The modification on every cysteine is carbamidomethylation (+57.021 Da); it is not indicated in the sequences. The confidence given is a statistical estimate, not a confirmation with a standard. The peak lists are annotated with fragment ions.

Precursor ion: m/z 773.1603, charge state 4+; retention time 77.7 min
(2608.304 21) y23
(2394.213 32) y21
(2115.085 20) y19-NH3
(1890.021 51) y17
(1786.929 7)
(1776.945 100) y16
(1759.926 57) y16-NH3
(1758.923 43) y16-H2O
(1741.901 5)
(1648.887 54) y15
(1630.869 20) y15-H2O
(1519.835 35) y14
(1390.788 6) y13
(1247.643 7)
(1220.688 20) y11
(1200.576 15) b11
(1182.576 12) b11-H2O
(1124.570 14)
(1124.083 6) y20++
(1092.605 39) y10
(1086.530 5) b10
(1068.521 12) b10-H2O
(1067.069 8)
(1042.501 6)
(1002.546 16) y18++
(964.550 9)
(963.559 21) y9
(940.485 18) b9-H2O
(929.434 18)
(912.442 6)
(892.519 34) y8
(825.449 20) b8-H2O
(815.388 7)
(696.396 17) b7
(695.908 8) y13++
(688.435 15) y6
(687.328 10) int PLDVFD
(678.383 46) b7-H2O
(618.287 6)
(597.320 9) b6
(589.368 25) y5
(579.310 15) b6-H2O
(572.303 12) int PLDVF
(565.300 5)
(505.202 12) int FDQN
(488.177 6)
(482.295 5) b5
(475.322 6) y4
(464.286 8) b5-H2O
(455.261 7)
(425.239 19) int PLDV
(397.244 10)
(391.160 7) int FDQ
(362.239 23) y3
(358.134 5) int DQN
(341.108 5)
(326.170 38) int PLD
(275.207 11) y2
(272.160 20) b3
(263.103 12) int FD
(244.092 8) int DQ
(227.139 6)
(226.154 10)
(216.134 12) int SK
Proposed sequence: LGTPLDVFDQNIQEEGLKEAGFVNISKK, probability 99%
Modified residues: none; Formula: C138H221N35O45; Monoisotopic mass: 3088.6081 Da; Error: +1.3 ppm; Explained intensity: 88%; Bond coverage: 20 of 27; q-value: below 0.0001; Precursor neutral mass: 3088.612 Da; Residues whose order the peaks leave open: L1-T3, P4-L5, D9-Q10, G16-L17, G21-F22

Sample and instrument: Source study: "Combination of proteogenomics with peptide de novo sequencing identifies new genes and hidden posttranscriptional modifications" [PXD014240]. Taxon: Sordaria macrospora. Conditions of this sample: strain: R19027 (wild type); genotype: wild type; genome: PRJNA391581; material: mycelium; time: 7 days; medium: BMM liquid medium; method: trypsin digestion, pH 8. Proteolysis: trypsin.